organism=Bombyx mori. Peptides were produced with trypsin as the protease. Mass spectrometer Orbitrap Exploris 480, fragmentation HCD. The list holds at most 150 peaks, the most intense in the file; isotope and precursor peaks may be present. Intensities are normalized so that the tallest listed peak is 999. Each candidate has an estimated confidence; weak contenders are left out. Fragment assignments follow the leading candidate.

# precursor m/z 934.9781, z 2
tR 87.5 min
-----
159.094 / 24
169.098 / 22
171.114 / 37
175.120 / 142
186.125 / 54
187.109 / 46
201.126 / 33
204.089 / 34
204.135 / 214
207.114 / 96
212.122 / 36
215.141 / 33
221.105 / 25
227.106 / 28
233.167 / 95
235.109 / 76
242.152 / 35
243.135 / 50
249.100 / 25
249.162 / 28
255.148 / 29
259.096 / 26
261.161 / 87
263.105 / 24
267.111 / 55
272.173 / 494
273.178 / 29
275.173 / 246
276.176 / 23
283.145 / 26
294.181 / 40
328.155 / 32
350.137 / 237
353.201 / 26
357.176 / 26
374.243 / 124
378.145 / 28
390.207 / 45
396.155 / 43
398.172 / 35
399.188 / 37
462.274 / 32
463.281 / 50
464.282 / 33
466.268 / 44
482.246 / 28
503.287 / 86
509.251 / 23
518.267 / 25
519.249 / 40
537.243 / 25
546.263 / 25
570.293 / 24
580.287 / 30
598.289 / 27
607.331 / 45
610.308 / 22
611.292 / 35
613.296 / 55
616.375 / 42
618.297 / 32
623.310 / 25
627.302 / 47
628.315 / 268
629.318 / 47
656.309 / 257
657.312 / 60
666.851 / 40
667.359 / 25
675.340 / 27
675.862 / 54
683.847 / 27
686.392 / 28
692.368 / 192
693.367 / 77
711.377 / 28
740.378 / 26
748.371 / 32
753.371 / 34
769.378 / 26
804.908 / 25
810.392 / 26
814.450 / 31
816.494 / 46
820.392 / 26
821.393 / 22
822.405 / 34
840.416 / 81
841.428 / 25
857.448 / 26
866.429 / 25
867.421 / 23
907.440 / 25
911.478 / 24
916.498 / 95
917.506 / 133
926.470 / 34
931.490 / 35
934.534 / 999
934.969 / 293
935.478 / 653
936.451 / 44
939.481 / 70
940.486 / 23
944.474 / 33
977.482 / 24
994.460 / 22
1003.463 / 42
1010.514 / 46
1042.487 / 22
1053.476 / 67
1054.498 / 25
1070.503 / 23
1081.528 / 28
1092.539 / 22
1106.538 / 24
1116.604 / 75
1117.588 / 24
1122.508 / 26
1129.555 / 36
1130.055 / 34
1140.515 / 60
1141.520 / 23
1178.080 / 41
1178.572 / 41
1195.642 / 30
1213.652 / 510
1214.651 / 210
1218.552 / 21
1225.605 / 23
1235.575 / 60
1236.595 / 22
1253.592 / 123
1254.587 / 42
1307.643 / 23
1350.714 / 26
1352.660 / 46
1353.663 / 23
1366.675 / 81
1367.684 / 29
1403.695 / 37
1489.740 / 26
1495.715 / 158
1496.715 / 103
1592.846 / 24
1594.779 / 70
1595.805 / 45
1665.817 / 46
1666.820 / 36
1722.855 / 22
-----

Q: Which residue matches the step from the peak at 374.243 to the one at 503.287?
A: gap=129.044; residue=glutamate (E); residue mass=129.043

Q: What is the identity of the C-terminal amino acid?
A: It is lysine (K).

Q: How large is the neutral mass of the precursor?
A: 1867.942 Da; that is (m/z − 1.00728) times 2.

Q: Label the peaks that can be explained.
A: 204.135 y2+ +GK, 275.173 y3+ +A, 374.243 y4+ +V, 503.287 y5+ +E, 616.375 y6+ +L, 816.494 y8+ +SL, 466.268 y9++ +D, 1116.604 y12+ +GGA, 1213.652 y13+ +P, 607.331 y13++, 1350.714 y14+ +H, 675.862 y14++, 740.378 y15++ +E, 804.908 y16++ +E, 261.161 b2+ +FL, 390.207 b3+ +E, 519.249 b4+ +E, 656.309 b5+ +H, 753.371 b6+ +P, 810.392 b7+ +G, 867.421 b8+ +G, 1053.476 b10+ +AD, 1140.515 b11+ +S, 1253.592 b12+ +L, 627.302 b12++, 1366.675 b13+ +L, 683.847 b13++, 1495.715 b14+ +E, 748.371 b14++, 1594.779 b15+ +V, 1665.817 b16+ +A, 1722.855 b17+ +G, 186.125 y2-H2O+, 187.109 y2-NH3+, 1195.642 y13-H2O+, 666.851 y14-H2O++, 1122.508 b11-H2O+, 1235.575 b12-H2O+, 618.297 b12-H2O++, 233.167 a2+, 628.315 a5+, 1225.605 a12+, 926.470 precursor-NH3++, 171.114 int VA, 201.126 int SL, 215.141 int LE-CO, 243.135 int LE, 249.100 int EH-H2O, 259.096 int EE, 267.111 int EH, 283.145 int PGGA, 378.145 int EEH-H2O, 396.155 int EEH, 398.172 int PGGAD, 276.176 y3+ 13C, 629.318 a5+ 13C, 657.312 b5+ 13C, 667.359 y14-H2O++ 13C, 1141.520 b11+ 13C, 1214.651 y13+ 13C, 1254.587 b12+ 13C, 1367.684 b13+ 13C, 1496.715 b14+ 13C, 1666.820 b16+ 13C

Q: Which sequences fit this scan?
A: {"FLEEHPGGADSLLEVAGK": 0.99}

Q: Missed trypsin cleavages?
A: None were missed.

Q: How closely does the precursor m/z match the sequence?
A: The theoretical value, m/z 934.9731, yields a relative error of +5.4 ppm.